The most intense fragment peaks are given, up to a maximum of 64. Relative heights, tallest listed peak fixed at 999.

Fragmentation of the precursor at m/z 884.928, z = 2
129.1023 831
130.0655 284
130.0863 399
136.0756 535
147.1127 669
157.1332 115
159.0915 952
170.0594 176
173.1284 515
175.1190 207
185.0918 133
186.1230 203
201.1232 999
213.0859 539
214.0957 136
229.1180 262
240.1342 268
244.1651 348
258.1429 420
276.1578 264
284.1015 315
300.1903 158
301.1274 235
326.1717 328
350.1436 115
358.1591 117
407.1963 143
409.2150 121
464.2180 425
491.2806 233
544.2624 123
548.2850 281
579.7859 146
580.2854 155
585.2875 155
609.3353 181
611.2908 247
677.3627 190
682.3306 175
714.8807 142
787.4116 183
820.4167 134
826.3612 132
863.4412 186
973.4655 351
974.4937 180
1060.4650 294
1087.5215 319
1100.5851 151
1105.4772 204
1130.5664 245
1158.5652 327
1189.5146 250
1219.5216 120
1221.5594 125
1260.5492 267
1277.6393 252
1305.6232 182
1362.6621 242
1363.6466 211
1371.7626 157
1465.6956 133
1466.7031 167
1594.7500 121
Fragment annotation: nothing assigned
Sequences that fit: none found

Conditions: Sample conditions: organism: human gut metagenome; material: feces. The peptides come from proteins digested with trypsin. Instrument | Q Exactive HF.